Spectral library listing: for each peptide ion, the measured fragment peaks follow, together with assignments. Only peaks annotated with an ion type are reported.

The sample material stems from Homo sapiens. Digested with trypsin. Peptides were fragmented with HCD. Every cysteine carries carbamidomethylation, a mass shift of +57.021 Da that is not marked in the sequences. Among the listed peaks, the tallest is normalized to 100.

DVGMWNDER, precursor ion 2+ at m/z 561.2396
- m=187.1079 i=100 "a2"
- m=907.3721 i=84 "y7"
- m=719.3109 i=59 "y5"
- m=304.1617 i=55 "y2"
- m=272.1242 i=47 "b3"
- m=215.1026 i=26 "b2"
- m=533.2315 i=23 "y4"
- m=175.1190 i=10 "y1"
- m=159.0917 i=10 "imm(W)"
- m=419.1880 i=8 "y3"
- m=850.3500 i=8 "y6"
- m=351.6461 i=5 "y5-17^2"
- m=360.1591 i=4 "y5^2"
- m=403.1643 i=4 "b4"
ID confidence: secure, 99%

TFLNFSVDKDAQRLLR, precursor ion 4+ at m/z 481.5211
- m=221.1301 i=100 "a2"
- m=120.0819 i=64 "imm(F)"
- m=650.8752 i=63 "y11^2"
- m=724.4102 i=51 "y12^2"
- m=781.4327 i=36 "y13^2"
- m=500.3090 i=35 "y8^2"
- m=233.1666 i=28 "FL-28 internal"
- m=557.8221 i=26 "y9^2"
- m=607.3616 i=21 "y10^2"
- m=378.7482 i=21 "y6^2"
- m=228.1359 i=20 "LN internal"
- m=249.1252 i=19 "b2"
- m=521.2921 i=18 "y13^3"
- m=558.9875 i=16 "y14^3"
- m=772.9200 i=15 "y13-17^2"
- m=483.2743 i=7 "y12^3"
- m=234.1254 i=6 "NF-28 internal"
- m=175.1202 i=6 "y1"
- m=261.1609 i=6 "FL internal"
- m=375.2044 i=5 "FLN internal"
- m=262.1212 i=4 "NF internal"
- m=549.3153 i=4 "y9-17^2"
ID confidence: secure, 99%